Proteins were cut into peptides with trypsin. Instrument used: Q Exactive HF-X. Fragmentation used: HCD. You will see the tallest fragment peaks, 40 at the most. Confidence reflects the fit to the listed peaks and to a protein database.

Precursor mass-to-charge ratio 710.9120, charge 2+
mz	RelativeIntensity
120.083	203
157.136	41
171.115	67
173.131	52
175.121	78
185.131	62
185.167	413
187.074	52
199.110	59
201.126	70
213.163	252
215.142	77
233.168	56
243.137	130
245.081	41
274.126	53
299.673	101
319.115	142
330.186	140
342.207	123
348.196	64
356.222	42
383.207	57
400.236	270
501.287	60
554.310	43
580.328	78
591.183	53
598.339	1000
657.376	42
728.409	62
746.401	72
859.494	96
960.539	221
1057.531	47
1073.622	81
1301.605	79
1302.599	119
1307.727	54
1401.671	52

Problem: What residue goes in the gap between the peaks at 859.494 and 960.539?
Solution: They sit 101.045 apart, and that matches threonine (T) (residue mass 101.048).

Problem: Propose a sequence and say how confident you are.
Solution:
  ISFLTIEELVEK (prob. 0.99)

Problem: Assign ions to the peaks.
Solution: 960.54 is y(8); 120.08 is imm. F; 330.19 is b(3)-H2O; 342.21 is ELV internal; 859.49 is y(7); 1073.62 is y(9); 746.40 is y(6); 201.13 is b(2); 348.20 is b(3); 1307.73 is y(11); 173.13 is a(2)

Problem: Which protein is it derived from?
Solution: 1-deoxy-D-xylulose 5-phosphate reductoisomerase (dxr, A0A7Z8CXP3, Carnobacterium divergens), residues 338 to 349.

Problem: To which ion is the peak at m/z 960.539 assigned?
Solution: m/z 960.539 represents y(8), namely the last 8 residues (TIEELVEK), charge 1+.

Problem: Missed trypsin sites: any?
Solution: Missed cleavages: none.

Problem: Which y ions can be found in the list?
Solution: y6, y7, y8, y9 and y11.